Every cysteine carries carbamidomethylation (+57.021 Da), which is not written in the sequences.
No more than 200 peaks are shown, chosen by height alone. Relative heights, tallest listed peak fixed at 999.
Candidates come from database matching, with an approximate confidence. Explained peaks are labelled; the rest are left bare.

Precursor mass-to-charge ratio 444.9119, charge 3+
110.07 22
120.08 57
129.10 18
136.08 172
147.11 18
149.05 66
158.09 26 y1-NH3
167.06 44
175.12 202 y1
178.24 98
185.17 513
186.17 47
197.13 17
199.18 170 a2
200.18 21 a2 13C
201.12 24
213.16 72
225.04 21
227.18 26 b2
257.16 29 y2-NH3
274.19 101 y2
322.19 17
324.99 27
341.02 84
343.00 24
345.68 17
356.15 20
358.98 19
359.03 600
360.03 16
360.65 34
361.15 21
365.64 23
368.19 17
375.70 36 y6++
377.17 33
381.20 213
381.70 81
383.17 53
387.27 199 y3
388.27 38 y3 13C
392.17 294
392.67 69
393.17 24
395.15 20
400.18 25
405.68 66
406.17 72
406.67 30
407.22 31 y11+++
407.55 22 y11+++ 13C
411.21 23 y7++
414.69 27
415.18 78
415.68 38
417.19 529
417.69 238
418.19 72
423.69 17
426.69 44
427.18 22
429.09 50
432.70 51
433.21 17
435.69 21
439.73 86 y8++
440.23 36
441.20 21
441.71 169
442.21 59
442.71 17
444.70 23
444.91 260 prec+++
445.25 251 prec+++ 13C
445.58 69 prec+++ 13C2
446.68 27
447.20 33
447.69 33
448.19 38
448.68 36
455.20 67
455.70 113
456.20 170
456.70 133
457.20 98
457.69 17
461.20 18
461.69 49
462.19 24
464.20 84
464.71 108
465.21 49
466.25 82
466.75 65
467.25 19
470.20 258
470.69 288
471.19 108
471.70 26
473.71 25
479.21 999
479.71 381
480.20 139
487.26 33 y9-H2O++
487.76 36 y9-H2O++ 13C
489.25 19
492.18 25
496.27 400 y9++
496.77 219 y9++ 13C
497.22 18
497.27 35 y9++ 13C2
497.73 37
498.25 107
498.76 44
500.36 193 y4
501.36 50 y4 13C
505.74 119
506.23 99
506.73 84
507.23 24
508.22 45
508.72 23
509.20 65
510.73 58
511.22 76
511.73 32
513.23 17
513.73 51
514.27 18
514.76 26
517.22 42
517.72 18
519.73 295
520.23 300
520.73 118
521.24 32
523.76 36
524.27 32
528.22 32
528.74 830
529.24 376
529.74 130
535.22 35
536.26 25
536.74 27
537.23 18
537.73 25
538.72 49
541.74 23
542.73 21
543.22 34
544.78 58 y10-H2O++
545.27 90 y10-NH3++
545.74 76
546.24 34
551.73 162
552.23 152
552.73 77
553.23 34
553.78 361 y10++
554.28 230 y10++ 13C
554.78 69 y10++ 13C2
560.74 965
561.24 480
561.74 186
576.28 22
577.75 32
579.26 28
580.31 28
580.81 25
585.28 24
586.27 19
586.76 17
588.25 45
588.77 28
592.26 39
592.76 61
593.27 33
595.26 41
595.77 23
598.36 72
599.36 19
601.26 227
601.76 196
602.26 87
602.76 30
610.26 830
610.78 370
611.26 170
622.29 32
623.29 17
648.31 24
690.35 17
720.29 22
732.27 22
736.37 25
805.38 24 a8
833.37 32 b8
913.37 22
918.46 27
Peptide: LLDLGAPDIIVR with a calcium ion in place of two protons (+37.947 Da) (unlocalised)
Match confidence: fairly confident, 90%
Alternative assignments: none

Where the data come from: The sample was taken from Moorella thermoacetica ATCC 39073. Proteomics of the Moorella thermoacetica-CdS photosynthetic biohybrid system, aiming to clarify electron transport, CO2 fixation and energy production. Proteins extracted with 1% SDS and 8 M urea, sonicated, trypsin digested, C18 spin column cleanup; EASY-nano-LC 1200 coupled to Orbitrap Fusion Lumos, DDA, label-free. Experimental condition: strain: ATCC 39073. Digestion enzyme: trypsin. Measured on Orbitrap Fusion Lumos (HCD).